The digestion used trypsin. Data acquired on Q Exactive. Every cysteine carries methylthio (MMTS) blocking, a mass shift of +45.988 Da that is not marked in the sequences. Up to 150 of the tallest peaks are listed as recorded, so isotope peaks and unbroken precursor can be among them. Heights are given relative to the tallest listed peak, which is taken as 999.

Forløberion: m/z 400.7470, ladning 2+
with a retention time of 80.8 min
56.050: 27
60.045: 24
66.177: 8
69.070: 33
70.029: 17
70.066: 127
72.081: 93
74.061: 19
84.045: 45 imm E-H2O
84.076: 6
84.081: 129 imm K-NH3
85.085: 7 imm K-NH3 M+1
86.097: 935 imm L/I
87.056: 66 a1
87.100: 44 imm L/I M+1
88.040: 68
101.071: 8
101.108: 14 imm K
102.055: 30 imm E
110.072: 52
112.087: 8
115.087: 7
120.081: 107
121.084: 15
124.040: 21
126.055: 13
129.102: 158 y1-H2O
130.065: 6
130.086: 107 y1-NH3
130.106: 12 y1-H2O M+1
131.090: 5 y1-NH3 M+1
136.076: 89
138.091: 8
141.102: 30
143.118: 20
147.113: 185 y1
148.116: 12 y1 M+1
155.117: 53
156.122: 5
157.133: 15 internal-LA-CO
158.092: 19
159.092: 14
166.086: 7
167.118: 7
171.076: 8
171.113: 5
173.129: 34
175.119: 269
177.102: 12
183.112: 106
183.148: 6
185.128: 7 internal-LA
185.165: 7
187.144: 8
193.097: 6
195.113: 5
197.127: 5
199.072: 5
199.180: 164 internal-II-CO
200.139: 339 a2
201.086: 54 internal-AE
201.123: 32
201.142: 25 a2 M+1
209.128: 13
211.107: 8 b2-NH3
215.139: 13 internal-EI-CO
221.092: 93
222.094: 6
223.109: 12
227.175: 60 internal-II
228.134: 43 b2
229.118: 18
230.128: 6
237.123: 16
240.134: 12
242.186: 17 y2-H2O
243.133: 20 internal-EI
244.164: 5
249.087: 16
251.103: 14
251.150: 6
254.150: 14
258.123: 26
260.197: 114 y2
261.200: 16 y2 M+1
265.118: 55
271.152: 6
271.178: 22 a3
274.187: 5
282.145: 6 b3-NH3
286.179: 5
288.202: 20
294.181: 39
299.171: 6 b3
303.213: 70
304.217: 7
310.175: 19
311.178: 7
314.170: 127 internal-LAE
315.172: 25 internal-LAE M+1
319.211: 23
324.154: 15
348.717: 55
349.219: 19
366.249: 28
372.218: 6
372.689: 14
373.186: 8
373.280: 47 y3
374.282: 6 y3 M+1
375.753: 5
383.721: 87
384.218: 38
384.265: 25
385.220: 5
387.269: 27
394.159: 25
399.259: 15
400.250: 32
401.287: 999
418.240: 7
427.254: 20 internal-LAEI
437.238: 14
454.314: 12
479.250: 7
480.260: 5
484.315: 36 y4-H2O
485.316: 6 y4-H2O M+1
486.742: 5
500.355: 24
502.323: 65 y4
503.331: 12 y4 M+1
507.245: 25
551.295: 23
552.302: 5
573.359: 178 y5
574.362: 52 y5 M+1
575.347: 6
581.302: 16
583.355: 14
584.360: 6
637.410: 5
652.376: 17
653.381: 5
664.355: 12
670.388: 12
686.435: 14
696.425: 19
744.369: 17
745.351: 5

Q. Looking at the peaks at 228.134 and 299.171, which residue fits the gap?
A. The residue matching the gap of 71.037 is alanine (A), residue mass 71.037.

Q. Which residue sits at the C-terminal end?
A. Lysine, written K.

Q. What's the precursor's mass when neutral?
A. Neutral mass = 2 × (m/z − 1.00728) = 799.479 Da.

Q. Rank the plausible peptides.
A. NLAEIIK
Confidence: 99%
Other possibilities: none close

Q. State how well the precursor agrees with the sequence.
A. Compared with the calculated m/z (400.7475), the error amounts to -1.1 ppm.

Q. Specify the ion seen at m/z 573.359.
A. The signal at m/z 573.359 corresponds to y5, namely the last 5 residues (AEIIK), charge 1+.

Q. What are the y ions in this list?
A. y1, y2, y3, y4 and y5.